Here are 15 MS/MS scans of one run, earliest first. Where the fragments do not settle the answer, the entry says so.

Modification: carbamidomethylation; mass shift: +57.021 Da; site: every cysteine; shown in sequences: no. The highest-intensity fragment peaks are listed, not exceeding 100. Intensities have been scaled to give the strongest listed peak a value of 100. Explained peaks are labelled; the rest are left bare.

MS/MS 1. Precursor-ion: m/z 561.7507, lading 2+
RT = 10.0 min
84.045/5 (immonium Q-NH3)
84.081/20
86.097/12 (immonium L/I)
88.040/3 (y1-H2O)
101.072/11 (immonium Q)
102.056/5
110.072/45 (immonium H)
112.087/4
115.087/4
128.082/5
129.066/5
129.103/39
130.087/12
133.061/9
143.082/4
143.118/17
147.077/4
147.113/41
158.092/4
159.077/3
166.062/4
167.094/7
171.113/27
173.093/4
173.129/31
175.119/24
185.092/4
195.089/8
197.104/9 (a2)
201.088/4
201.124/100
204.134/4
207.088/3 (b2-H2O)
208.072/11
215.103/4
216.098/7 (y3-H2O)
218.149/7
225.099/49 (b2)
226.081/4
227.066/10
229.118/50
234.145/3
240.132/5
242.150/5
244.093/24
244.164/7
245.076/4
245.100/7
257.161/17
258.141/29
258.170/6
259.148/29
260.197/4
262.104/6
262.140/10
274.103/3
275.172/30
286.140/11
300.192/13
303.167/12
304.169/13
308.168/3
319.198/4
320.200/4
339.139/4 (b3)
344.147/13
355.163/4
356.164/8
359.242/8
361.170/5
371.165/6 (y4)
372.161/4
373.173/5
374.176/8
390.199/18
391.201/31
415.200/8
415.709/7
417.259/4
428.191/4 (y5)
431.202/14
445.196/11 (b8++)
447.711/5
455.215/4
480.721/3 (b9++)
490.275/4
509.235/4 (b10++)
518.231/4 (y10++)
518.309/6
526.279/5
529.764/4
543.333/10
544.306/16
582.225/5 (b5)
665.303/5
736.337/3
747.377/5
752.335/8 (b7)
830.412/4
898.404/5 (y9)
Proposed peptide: SHNQDLGHAGS
Match confidence: 0.95
Elemental formula: C44H67N17O18; Calculated monoisotopic mass: 1121.4850 Da; Share of listed intensity explained: 18%

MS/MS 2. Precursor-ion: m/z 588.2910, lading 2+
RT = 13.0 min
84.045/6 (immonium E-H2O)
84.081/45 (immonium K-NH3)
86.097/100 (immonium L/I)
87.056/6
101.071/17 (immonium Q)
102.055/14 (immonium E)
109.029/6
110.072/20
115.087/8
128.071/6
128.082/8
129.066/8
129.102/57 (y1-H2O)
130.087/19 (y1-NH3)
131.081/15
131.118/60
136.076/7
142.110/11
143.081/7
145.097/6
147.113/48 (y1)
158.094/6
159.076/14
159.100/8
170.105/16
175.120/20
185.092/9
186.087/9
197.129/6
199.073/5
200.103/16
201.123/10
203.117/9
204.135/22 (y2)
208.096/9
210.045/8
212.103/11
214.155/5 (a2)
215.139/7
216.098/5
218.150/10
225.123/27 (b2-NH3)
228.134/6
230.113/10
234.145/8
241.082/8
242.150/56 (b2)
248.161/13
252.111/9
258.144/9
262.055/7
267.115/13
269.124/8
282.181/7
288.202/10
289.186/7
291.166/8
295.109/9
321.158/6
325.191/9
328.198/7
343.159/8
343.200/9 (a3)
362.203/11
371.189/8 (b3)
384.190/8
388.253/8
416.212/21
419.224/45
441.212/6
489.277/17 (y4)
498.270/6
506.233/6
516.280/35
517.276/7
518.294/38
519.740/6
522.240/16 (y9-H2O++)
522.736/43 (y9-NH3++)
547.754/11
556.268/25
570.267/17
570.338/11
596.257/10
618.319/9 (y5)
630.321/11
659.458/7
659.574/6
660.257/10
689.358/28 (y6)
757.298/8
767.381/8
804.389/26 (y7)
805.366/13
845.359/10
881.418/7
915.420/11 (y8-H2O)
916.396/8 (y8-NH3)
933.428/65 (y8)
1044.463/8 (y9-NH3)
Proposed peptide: LQEDAEERGK with an M+1 precursor
Match confidence: 0.99
Elemental formula: C47H79N15O20; Calculated monoisotopic mass: 1173.5626 Da; Share of listed intensity explained: 44%

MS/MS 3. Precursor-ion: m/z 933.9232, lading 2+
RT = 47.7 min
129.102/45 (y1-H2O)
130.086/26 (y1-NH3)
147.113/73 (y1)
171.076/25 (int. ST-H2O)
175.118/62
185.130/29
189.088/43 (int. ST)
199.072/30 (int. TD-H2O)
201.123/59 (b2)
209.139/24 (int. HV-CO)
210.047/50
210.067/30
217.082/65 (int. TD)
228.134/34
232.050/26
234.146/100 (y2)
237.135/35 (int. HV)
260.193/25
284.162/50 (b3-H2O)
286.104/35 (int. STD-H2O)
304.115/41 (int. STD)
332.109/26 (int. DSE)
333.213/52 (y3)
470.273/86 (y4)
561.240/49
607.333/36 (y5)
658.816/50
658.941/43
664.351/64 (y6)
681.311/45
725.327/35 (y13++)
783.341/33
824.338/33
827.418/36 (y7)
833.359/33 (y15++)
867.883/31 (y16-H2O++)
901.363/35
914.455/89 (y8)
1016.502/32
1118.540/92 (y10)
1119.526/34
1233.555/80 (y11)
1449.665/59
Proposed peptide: ISTDSEDGFSYGHHVSK with an M+1 precursor
Match confidence: 0.99
Elemental formula: C80H116N22O30; Calculated monoisotopic mass: 1864.8228 Da; Share of listed intensity explained: 66%

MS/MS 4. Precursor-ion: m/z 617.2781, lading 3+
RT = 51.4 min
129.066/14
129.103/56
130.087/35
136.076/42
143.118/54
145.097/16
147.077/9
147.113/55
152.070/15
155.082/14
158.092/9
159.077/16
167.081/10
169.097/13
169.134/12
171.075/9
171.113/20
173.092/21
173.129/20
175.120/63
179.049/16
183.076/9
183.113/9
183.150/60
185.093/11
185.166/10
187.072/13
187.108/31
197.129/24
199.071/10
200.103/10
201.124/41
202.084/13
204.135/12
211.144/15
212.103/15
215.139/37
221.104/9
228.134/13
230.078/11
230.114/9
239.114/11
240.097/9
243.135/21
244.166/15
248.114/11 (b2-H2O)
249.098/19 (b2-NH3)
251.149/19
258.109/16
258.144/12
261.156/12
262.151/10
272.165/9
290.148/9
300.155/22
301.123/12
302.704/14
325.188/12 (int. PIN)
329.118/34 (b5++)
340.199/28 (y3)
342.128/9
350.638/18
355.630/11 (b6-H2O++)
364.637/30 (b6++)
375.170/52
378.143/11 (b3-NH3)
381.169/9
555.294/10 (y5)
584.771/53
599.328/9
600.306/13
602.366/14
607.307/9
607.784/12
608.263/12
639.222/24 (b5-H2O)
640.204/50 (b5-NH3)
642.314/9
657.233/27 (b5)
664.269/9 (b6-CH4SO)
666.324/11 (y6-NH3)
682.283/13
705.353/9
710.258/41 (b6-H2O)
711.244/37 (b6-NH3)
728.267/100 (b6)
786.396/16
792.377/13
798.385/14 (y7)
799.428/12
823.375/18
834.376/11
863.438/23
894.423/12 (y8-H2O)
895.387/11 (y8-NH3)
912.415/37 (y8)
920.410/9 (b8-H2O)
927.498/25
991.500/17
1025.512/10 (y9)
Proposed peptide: QHEM(+15.99)DAPINDQNTHLA
Match confidence: 0.90
Elemental formula: C75H116N24O29S; Calculated monoisotopic mass: 1848.8061 Da; Share of listed intensity explained: 28%

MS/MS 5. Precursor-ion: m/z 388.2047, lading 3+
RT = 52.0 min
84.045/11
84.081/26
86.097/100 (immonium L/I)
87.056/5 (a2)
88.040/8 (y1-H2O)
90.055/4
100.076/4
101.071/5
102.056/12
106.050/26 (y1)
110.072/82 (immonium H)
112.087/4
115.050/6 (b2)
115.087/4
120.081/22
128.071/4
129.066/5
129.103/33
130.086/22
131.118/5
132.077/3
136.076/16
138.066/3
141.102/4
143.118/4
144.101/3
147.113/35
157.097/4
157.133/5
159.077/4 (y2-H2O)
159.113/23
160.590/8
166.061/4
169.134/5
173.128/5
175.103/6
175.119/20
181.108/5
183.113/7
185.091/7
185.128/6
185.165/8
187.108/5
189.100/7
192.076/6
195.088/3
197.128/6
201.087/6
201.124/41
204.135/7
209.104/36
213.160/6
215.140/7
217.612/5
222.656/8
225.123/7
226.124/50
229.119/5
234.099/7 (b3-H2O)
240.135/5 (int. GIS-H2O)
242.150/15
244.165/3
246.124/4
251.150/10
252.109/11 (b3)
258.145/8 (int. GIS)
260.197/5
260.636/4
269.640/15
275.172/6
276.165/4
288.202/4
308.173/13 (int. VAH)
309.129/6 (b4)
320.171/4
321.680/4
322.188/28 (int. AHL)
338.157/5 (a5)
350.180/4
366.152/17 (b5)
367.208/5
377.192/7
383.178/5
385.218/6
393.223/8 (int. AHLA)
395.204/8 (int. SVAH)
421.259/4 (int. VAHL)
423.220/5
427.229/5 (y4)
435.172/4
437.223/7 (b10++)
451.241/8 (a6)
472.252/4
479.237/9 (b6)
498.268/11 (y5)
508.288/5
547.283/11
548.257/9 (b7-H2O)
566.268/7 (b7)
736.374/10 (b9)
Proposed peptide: GGHGGISVAHLAS
Match confidence: 0.99
Elemental formula: C49H79N17O16; Calculated monoisotopic mass: 1161.5891 Da; Share of listed intensity explained: 38%

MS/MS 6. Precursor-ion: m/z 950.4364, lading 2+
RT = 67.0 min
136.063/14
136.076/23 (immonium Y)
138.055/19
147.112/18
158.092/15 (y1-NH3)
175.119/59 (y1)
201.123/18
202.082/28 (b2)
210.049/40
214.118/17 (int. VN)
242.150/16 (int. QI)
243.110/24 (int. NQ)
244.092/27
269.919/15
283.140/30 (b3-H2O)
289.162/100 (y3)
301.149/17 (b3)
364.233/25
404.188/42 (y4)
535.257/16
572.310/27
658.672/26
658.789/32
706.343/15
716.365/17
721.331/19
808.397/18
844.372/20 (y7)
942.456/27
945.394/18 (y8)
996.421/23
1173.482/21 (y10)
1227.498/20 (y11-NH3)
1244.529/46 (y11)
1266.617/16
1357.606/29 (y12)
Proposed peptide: NSVNQIANNTYYNN(+0.98)GGR
Match confidence: 0.98
Elemental formula: C78H118N26O30; Calculated monoisotopic mass: 1898.8507 Da; Share of listed intensity explained: 56%

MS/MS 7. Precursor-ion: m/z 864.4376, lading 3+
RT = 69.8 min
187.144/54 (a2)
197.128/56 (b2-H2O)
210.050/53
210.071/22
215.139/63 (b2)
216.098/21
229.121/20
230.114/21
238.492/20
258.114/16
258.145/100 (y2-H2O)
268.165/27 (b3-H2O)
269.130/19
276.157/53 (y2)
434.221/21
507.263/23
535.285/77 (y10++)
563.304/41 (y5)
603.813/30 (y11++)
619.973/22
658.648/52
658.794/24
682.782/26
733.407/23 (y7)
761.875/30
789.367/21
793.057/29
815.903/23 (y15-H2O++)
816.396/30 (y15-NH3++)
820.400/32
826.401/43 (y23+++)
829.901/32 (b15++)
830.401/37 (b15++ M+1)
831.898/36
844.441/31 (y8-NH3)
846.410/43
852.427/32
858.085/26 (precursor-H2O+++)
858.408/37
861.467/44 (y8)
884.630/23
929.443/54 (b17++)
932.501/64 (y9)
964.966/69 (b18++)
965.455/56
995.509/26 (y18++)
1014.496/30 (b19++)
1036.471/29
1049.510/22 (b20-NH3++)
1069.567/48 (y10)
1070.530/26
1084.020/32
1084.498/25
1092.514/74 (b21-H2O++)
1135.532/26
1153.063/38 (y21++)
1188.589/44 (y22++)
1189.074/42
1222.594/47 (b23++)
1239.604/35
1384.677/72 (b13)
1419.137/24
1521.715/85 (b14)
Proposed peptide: LTAEADANRLEAEHHAQAVSSLEK with an M+1 precursor
Match confidence: 0.99
Elemental formula: C108H176N34O40; Calculated monoisotopic mass: 2589.2783 Da; Share of listed intensity explained: 61%

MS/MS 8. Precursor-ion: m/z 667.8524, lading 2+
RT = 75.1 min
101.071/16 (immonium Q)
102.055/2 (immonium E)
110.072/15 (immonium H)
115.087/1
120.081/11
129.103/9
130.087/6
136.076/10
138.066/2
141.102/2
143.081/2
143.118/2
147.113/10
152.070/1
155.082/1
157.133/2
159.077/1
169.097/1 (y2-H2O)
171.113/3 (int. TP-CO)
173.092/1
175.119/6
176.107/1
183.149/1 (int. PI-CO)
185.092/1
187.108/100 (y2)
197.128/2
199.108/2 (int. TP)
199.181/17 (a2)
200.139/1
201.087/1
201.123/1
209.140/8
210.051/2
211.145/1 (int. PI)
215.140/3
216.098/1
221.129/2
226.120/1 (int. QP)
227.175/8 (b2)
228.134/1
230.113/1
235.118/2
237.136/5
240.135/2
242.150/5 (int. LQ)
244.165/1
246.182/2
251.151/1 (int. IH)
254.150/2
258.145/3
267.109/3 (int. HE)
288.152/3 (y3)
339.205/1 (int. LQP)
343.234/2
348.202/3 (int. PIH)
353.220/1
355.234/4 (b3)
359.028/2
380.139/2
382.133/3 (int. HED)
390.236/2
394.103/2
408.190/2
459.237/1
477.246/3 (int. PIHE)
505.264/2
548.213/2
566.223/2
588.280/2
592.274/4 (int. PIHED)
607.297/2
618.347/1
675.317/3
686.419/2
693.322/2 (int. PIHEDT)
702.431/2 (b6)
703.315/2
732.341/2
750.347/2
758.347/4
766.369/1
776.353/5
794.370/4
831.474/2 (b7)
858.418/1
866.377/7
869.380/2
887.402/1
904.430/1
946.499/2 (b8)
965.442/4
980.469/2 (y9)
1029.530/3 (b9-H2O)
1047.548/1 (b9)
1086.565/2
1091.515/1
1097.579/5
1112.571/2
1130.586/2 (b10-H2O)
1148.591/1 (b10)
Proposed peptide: ILQPIHEDTTPA
Match confidence: 0.99
Elemental formula: C59H95N15O20; Calculated monoisotopic mass: 1333.6878 Da; Share of listed intensity explained: 53%

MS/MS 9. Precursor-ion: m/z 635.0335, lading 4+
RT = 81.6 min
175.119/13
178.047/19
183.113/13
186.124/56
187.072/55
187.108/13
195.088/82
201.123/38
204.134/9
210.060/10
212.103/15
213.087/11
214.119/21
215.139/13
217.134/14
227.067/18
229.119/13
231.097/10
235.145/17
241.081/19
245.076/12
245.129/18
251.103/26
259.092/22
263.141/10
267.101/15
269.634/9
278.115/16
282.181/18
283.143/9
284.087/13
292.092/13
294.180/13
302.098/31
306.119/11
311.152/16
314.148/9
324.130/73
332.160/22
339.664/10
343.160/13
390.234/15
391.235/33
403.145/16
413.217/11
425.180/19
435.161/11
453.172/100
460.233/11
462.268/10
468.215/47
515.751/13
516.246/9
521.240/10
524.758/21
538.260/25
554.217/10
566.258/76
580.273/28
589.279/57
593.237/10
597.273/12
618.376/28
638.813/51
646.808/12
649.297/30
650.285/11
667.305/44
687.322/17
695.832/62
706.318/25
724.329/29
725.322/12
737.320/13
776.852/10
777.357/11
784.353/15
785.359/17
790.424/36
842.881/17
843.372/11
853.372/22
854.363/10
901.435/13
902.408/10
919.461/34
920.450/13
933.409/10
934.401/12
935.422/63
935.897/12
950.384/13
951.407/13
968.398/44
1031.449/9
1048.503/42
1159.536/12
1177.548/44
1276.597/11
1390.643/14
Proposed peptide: not identified

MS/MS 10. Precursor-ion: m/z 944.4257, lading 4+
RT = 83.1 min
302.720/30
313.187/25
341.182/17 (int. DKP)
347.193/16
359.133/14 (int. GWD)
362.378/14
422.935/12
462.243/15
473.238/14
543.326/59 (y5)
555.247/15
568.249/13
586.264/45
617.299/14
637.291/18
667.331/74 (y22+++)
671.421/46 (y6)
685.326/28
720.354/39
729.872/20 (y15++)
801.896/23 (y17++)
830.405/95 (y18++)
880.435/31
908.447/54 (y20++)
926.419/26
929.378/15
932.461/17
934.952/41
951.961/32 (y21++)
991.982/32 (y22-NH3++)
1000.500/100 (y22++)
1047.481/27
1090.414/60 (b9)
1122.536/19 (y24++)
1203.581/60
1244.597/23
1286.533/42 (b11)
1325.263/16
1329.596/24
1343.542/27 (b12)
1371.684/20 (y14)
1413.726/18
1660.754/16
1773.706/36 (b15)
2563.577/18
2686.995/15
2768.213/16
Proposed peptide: SYQDESHNEPVGWDEPSGVGGSSGAGGQQSDKPTGLR with an M+2 precursor
Match confidence: 0.90
Elemental formula: C156H234N48O62; Calculated monoisotopic mass: 3771.6633 Da; Share of listed intensity explained: 54%

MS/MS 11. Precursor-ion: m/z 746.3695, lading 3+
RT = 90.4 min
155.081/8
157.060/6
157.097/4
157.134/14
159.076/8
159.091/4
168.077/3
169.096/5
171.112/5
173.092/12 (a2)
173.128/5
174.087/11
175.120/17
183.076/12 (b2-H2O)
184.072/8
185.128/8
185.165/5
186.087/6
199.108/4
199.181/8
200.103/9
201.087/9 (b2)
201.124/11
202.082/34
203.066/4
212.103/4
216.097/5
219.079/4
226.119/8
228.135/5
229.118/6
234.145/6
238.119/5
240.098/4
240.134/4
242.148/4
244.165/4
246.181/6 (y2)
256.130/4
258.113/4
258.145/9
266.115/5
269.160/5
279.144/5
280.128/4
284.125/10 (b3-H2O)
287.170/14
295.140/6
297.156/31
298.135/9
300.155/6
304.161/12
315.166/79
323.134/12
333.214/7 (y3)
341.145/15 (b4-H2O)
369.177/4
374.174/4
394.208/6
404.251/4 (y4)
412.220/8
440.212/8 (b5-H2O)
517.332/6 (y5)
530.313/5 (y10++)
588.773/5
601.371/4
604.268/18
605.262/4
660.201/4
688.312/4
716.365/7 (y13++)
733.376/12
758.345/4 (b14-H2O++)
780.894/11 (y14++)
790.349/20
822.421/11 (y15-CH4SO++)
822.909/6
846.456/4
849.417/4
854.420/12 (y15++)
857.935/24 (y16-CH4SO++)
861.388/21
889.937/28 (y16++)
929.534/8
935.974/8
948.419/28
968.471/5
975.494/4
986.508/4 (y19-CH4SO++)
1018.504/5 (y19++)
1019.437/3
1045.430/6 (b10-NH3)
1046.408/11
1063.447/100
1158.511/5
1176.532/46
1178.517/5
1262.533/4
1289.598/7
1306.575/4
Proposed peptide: EATGVAM(+15.99)EQEDLSRADLASVK with an M+1 precursor
Match confidence: 0.99
Elemental formula: C91H154N26O37S; Calculated monoisotopic mass: 2235.0689 Da; Share of listed intensity explained: 20%

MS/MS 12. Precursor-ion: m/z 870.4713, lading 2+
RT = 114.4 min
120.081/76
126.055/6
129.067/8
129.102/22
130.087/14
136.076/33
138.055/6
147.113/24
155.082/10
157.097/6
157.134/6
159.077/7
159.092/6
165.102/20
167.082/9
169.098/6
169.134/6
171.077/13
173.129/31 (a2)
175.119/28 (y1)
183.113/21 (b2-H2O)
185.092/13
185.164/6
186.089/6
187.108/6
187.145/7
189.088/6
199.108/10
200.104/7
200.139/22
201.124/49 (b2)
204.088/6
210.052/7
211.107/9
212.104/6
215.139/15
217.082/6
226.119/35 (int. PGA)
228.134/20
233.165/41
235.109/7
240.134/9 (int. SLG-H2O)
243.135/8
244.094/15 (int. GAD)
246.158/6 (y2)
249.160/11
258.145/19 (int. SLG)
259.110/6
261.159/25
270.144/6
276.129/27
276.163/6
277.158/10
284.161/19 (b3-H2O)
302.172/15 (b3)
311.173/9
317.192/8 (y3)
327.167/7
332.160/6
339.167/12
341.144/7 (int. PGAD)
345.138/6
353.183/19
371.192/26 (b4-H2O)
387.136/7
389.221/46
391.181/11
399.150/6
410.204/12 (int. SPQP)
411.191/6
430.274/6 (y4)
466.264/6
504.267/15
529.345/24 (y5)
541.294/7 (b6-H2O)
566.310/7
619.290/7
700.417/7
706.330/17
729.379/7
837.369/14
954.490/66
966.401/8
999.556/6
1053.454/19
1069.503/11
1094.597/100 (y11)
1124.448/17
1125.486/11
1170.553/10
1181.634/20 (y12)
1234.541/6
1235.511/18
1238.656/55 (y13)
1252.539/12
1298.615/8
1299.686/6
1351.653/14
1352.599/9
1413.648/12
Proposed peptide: SLTSLGSPQPGADVLAAR
Match confidence: 0.99
Elemental formula: C74H126N22O26; Calculated monoisotopic mass: 1738.9214 Da; Share of listed intensity explained: 33%

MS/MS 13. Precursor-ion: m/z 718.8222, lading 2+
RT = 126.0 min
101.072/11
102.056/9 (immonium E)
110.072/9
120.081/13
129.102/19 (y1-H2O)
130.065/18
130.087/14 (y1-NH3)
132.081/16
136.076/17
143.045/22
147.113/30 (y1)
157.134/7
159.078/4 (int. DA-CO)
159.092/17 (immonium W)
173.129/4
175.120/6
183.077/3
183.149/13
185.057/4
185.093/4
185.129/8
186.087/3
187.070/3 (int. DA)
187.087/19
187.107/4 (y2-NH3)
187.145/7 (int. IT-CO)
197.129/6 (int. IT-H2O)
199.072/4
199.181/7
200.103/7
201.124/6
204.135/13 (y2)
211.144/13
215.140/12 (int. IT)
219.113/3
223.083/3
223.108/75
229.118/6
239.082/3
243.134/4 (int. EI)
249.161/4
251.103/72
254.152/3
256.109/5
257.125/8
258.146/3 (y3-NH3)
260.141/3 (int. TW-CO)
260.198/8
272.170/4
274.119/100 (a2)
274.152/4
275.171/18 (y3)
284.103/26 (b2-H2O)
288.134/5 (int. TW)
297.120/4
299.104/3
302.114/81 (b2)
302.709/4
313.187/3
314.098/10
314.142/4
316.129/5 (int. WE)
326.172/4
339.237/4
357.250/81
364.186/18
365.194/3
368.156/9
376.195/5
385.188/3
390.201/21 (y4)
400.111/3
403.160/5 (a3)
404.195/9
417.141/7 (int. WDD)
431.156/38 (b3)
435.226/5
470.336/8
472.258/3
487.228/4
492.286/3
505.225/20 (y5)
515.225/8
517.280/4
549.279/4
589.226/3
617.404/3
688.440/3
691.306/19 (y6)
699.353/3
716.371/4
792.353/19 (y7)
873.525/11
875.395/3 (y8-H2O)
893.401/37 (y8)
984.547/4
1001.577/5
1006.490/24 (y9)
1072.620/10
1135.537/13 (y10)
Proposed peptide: DWEITTWDDAGK
Match confidence: 0.99
Elemental formula: C64H89N15O23; Calculated monoisotopic mass: 1435.6256 Da; Share of listed intensity explained: 47%

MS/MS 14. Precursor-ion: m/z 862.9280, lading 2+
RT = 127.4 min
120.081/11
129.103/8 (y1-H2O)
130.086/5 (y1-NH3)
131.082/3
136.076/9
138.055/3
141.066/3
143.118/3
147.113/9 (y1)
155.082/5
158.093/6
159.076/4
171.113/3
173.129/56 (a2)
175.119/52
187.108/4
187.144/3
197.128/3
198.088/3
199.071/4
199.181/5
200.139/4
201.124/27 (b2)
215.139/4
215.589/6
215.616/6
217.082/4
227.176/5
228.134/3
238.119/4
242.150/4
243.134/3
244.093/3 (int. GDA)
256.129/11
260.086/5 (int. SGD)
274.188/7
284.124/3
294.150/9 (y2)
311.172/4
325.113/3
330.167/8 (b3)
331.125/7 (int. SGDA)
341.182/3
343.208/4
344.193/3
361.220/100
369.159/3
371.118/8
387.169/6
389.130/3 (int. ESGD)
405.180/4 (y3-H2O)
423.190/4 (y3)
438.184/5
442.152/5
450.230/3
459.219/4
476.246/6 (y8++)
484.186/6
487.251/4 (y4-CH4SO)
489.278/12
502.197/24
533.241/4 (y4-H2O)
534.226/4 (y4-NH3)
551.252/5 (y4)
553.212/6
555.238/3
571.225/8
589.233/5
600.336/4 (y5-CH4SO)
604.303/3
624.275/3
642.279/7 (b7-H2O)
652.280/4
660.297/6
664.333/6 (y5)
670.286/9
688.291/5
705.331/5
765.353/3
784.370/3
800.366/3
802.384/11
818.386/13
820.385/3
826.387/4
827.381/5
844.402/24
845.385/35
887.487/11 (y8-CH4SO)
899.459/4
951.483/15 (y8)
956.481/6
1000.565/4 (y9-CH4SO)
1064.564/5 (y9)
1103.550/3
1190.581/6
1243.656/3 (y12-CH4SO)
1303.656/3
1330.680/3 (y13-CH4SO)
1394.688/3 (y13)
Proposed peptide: SIESGDAISSLLQEM(+15.99)K with an M+1 precursor
Match confidence: 0.99
Elemental formula: C71H122N18O29S; Calculated monoisotopic mass: 1722.8346 Da; Share of listed intensity explained: 29%

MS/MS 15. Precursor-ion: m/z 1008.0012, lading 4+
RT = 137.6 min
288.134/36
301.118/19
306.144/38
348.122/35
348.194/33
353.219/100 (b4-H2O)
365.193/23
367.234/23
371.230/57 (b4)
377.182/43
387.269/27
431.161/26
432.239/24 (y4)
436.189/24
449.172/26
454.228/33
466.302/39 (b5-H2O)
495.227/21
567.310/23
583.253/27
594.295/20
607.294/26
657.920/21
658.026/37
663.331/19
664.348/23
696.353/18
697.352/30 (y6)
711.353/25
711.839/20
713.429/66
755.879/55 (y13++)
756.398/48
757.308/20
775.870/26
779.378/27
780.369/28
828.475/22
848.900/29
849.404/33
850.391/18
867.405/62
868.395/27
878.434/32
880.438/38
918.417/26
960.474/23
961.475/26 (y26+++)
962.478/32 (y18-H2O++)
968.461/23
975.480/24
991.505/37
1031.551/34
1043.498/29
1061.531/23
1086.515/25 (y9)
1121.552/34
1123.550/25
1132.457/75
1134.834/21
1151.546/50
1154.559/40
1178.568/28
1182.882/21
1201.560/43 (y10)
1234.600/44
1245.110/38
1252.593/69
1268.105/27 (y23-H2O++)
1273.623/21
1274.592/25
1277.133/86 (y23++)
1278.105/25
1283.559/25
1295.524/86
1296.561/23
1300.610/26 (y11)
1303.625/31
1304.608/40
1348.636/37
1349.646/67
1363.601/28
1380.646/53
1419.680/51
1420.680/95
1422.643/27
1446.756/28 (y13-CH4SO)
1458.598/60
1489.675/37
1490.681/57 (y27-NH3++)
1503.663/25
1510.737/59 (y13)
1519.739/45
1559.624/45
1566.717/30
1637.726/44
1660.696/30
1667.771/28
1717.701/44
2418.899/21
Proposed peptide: AVVTITTDTEDSEIPQRTEVGSSTPLVDEIM(+15.99)QHADVK with an M+1 precursor
Match confidence: 0.90
Elemental formula: C169H279N45O66S; Calculated monoisotopic mass: 4026.9580 Da; Share of listed intensity explained: 20%

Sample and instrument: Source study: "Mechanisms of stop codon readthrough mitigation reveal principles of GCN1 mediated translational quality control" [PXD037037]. The study covers Caenorhabditis elegans and Homo sapiens. The proteins had been digested by trypsin. Acquired on Q Exactive HF with HCD.